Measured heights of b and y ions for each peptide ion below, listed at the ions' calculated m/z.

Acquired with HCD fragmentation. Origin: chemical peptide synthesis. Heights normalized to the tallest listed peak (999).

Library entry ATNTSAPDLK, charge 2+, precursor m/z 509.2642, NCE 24
147.113 68 y(1)
173.092 500 b(2)
260.197 354 y(2)
287.135 98 b(3)
366.200 22 y(7)²⁺
375.224 21 y(3)
388.183 241 b(4)
423.222 305 y(8)²⁺
472.277 405 y(4)
473.746 198 y(9)²⁺
475.215 69 b(5)
543.314 415 y(5)
546.252 61 b(6)
630.346 999 y(6)
731.393 597 y(7)
758.332 27 b(8)
845.436 901 y(8)
871.416 13 b(9)
946.484 21 y(9)

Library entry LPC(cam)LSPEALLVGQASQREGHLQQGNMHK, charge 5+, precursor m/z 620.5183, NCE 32
147.113 299 y(1)
211.144 186 b(2)
284.172 139 y(2)
371.175 148 b(3)
484.259 87 b(4)
546.772 42 y(9)²⁺
571.291 264 b(5)
574.281 146 y(15)³⁺
586.277 83 y(5)
616.968 98 y(16)³⁺
635.975 999 y(17)³⁺
668.344 75 b(6)
668.998 880 y(18)³⁺
706.692 305 y(19)³⁺
714.335 149 y(6)
744.387 139 y(20)³⁺
797.386 316 b(7)
842.394 113 y(7)
860.918 205 y(15)²⁺
868.423 598 b(8)
953.458 320 y(17)²⁺
955.478 70 y(8)
981.507 300 b(9)

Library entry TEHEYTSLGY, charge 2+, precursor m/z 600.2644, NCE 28
182.081 779 y(1)
231.098 12 b(2)
239.103 999 y(2)
352.187 61 y(3)
368.156 85 b(3)
424.675 16 b(7)²⁺
439.219 8 y(4)
481.217 12 b(8)²⁺
497.199 208 b(4)
660.262 185 b(5)
761.310 175 b(6)
832.372 10 y(7)
848.342 287 b(7)
961.426 222 b(8)
1018.448 320 b(9)

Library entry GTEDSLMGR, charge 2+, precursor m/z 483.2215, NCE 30
159.076 289 b(2)
175.119 109 y(1)
232.140 393 y(2)
238.636 18 y(4)²⁺
282.152 22 y(5)²⁺
288.119 16 b(3)
363.181 595 y(3)
403.146 26 b(4)
476.265 294 y(4)
563.297 715 y(5)
678.324 999 y(6)
807.367 850 y(7)

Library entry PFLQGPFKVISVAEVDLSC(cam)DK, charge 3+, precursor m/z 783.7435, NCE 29
147.113 344 y(1)
245.128 898 b(2)
358.213 396 b(3)
422.170 382 y(3)
486.271 480 b(4)
507.792 335 b(9)²⁺
509.202 410 y(4)
607.850 176 b(11)²⁺
622.286 475 y(5)
737.313 667 y(6)
757.424 212 b(14)²⁺
787.414 180 b(7)
836.382 634 y(7)
915.509 324 b(8)
932.480 242 y(17)²⁺
965.424 818 y(8)
1014.577 335 b(9)
1036.462 999 y(9)
1053.051 565 y(19)²⁺
1126.585 208 y(20)²⁺
1222.562 778 y(11)
1335.646 272 y(12)

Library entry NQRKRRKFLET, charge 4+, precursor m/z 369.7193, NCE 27
120.066 210 y(1)
317.191 60 y(7)³⁺
372.228 59 b(8)³⁺
409.923 189 b(9)³⁺
452.937 999 b(10)³⁺
557.839 18 b(8)²⁺

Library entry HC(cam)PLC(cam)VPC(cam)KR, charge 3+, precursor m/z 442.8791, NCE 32
175.119 297 y(1)
254.620 77 b(4)²⁺
280.652 173 y(4)²⁺
298.097 332 b(2)
303.214 42 y(2)
330.187 12 y(5)²⁺
334.636 16 b(5)²⁺
395.150 28 b(3)
410.202 38 y(6)²⁺
463.245 123 y(3)
466.744 13 y(7)²⁺
508.234 331 b(4)
515.270 92 y(8)²⁺
560.297 999 y(4)
595.286 40 y(9)²⁺
659.366 121 y(5)
668.264 167 b(5)
767.333 18 b(6)
819.396 126 y(6)
932.480 41 y(7)

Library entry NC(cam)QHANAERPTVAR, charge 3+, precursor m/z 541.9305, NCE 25
175.119 122 y(1)
275.081 223 b(2)
350.217 38 y(6)²⁺
403.139 94 b(3)
414.738 28 y(7)²⁺
540.198 72 b(4)
541.233 676 b(9)²⁺
542.797 698 y(10)²⁺
611.235 33 b(5)
611.326 910 y(11)²⁺
675.355 999 y(12)²⁺
689.818 29 b(12)²⁺
725.336 108 b(13)²⁺

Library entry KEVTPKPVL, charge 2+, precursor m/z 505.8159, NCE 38
132.102 70 y(1)
231.170 120 y(2)
258.145 165 b(2)
277.189 10 y(5)²⁺
328.223 999 y(3)
342.208 5 b(6)²⁺
357.213 146 b(3)
390.734 129 b(7)²⁺
456.318 168 y(4)
458.261 297 b(4)
553.371 400 y(5)
555.314 68 b(5)
654.419 144 y(6)
683.409 220 b(6)
753.487 73 y(7)
780.461 14 b(7)
879.530 16 b(8)
882.529 82 y(8)